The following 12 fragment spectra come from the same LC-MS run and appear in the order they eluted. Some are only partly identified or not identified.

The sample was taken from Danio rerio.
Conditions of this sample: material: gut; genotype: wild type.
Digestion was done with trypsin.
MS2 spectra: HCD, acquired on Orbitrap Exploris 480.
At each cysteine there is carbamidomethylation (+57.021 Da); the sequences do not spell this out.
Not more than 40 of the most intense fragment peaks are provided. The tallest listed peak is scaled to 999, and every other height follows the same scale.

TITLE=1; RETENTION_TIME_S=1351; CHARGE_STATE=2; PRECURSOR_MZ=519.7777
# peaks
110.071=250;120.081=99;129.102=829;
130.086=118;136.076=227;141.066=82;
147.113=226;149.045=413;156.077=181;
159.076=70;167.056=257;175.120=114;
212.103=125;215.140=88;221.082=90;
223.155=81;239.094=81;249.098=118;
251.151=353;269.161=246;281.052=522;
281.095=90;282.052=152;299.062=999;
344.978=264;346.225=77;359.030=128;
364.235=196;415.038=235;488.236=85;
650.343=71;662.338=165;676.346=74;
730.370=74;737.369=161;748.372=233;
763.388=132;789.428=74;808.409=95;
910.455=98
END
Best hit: KFTPTETSK (very likely)
What each peak is:
| m/z | ion |
|---|---|
| 129.102 | y1-18 |
| 147.113 | y1 |
| 662.338 | y6 |
| 763.388 | y7 |
| 130.086 | y1-17 |
| 120.081 | Imm-F |
| 910.455 | y8 |

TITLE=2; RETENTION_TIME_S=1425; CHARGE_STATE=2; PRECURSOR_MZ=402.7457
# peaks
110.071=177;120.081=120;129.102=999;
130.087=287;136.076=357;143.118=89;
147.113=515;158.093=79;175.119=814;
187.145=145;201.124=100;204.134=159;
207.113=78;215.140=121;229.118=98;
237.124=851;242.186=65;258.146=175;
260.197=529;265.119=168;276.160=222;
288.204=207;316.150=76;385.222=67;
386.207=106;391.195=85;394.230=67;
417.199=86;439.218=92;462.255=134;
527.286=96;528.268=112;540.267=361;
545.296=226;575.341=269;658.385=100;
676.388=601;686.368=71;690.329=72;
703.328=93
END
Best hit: KTLSDLK (near certain)
What each peak is:
| m/z | ion |
|---|---|
| 129.102 | y1-18 |
| 676.388 | y6 |
| 260.197 | y2 |
| 147.113 | y1 |
| 130.087 | y1-17 |
| 575.341 | y5 |
| 545.296 | b5 |
| 462.255 | y4 |
| 528.268 | b5-17 |
| 658.385 | b6 |
| 527.286 | b5-18 |
| 417.199 | int. TLSD |
| 316.150 | int. LSD |
| 394.230 | parent-17^2 |
| 242.186 | y2-18 |

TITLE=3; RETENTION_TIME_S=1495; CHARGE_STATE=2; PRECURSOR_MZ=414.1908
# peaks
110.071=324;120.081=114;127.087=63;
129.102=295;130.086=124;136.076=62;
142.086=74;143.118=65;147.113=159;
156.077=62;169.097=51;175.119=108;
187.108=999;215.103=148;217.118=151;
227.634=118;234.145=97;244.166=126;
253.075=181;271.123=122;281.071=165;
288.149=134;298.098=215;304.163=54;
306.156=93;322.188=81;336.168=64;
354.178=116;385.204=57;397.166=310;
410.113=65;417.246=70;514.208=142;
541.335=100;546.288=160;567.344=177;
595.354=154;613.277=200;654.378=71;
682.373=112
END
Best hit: DVVCHPT (very likely)
What each peak is:
| m/z | ion |
|---|---|
| 187.108 | a2 |
| 110.071 | Imm-H |
| 397.166 | int. VCH |
| 613.277 | y5 |
| 217.118 | y2 |
| 215.103 | b2 |
| 514.208 | y4 |
| 354.178 | y3 |
| 336.168 | y3-18 |

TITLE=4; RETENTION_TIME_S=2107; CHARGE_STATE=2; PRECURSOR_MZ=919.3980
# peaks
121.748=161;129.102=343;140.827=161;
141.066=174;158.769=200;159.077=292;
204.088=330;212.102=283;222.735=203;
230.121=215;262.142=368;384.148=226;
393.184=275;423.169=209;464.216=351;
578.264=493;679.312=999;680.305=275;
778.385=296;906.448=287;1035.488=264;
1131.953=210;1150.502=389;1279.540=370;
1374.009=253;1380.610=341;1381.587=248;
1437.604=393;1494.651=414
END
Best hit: GTANGGTEDEQVTNAMDK (near certain)
What each peak is:
| m/z | ion |
|---|---|
| 679.312 | y6 |
| 578.264 | y5 |
| 1494.651 | y14 |
| 1437.604 | y13 |
| 1150.502 | y10 |
| 1279.540 | y11 |
| 262.142 | y2 |
| 464.216 | y4 |
| 129.102 | y1-18 |
| 1380.610 | y12 |
| 778.385 | y7 |
| 159.077 | b2 |
| 906.448 | y8 |
| 212.102 | b3-18 |
| 393.184 | y3 |
| 1035.488 | y9 |
| 384.148 | b5-17 |
| 141.066 | b2-18 |

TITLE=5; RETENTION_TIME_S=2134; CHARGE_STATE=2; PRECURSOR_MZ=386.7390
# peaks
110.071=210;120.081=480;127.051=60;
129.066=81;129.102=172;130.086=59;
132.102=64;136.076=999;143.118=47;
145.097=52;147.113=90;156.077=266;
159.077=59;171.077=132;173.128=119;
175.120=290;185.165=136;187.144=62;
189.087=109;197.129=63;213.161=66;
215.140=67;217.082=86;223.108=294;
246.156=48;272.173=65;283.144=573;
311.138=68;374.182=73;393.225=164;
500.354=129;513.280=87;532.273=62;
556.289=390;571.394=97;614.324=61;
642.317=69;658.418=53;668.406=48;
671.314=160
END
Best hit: NSALVIR (very likely)
What each peak is:
| m/z | ion |
|---|---|
| 175.120 | y1 |
| 500.354 | y4 |
| 571.394 | y5 |
| 658.418 | y6 |

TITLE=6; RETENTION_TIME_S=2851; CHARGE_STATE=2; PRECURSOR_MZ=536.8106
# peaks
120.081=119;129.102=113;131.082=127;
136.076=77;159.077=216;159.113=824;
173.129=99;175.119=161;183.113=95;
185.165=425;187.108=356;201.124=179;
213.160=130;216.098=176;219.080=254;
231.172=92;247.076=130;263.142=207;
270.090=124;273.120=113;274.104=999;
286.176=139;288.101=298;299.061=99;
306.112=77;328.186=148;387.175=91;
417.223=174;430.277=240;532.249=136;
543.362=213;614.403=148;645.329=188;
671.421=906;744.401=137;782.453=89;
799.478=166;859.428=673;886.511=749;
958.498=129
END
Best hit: SVSQGAIAALR (near certain)
What each peak is:
| m/z | ion |
|---|---|
| 671.421 | y7 |
| 159.113 | a2 |
| 886.511 | y9 |
| 187.108 | b2 |
| 430.277 | y4 |
| 543.362 | y5 |
| 799.478 | y8 |
| 175.119 | y1 |
| 614.403 | y6 |
| 273.120 | int. SQG |
| 782.453 | y8-17 |

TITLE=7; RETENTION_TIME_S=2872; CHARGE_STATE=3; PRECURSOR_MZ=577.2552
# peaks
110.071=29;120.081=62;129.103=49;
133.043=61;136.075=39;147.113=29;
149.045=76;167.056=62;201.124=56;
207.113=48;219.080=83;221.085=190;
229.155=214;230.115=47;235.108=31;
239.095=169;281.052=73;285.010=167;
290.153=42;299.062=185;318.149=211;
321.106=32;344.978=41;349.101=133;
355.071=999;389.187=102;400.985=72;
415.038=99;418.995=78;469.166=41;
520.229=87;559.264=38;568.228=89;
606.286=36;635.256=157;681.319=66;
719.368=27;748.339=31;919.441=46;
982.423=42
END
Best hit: SHDEVLADDLDANCR (very likely)
What each peak is:
| m/z | ion |
|---|---|
| 635.256 | y5 |
| 520.229 | y4 |
| 681.319 | b6 |
| 133.043 | Imm-C(cam) |
| 469.166 | b4 |
| 748.339 | y6 |
| 110.071 | Imm-H |

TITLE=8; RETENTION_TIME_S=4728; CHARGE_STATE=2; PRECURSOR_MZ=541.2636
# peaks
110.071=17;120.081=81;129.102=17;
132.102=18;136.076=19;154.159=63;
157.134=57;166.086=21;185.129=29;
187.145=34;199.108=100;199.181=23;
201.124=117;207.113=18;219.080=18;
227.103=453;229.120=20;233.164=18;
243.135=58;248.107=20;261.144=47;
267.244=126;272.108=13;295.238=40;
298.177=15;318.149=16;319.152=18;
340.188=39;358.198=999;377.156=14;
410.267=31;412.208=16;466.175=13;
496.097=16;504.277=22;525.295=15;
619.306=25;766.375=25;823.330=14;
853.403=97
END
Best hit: DISFDESIR (likely)
What each peak is:
| m/z | ion |
|---|---|
| 201.124 | a2 |
| 853.403 | y7 |
| 120.081 | Imm-F |
| 619.306 | y5 |
| 766.375 | y6 |
| 504.277 | y4 |
| 229.120 | b2 |

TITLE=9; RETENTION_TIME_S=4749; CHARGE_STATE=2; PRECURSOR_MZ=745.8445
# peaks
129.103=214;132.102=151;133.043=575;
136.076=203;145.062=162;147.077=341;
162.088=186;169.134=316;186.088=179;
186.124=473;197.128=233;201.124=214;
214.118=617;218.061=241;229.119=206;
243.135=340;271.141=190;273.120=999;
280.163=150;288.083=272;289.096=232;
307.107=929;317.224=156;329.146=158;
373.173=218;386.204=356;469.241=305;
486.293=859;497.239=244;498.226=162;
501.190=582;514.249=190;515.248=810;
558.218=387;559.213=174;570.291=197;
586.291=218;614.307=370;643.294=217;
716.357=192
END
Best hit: SGQPVTTEDLGVCGA (very likely)
What each peak is:
| m/z | ion |
|---|---|
| 273.120 | b3 |
| 307.107 | y3 |
| 133.043 | Imm-C(cam) |
| 147.077 | y2 |
| 469.241 | b5 |
| 289.096 | y3-18 |
| 643.294 | int. PVTTED |
| 570.291 | b6 |
| 145.062 | b2 |

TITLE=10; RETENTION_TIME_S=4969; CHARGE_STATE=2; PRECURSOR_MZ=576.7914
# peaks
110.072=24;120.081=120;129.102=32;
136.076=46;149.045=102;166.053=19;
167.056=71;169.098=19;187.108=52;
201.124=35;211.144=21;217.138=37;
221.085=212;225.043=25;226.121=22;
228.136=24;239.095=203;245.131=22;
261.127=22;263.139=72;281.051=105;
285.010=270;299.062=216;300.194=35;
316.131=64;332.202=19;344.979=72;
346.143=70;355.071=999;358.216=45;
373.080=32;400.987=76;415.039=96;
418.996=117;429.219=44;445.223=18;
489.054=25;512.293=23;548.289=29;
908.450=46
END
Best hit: no reliable match

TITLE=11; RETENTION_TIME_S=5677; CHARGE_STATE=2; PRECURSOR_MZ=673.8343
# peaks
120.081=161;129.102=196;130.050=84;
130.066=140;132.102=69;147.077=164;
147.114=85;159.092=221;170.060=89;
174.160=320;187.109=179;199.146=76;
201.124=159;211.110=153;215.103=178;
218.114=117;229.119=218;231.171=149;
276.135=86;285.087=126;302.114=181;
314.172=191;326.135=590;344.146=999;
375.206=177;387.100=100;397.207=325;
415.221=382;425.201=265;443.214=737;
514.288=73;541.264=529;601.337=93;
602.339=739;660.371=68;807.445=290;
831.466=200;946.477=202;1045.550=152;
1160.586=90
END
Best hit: WDVDGGLTQIDK (very likely)
What each peak is:
| m/z | ion |
|---|---|
| 159.092 | Imm-W |
| 946.477 | y9 |
| 831.466 | y8 |
| 129.102 | y1-18 |
| 302.114 | b2 |
| 1045.550 | y10 |
| 1160.586 | y11 |
| 147.114 | y1 |

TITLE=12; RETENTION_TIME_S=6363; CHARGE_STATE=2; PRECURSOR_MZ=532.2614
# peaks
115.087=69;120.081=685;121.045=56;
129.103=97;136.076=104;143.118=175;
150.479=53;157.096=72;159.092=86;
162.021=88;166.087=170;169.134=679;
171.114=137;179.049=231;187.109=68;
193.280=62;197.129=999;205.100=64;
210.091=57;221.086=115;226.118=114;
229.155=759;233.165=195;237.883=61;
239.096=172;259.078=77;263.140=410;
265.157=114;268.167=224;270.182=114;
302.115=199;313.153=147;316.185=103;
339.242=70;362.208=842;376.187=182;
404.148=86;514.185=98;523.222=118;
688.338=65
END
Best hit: FLDM[Oxidation]PQSPL (near certain)
What each peak is:
| m/z | ion |
|---|---|
| 229.155 | y2 |
| 120.081 | Imm-F |
| 233.165 | a2 |
| 376.187 | b3 |
| 313.153 | int. PQS |
| 523.222 | b4 |
| 316.185 | y3 |
| 688.338 | y6 |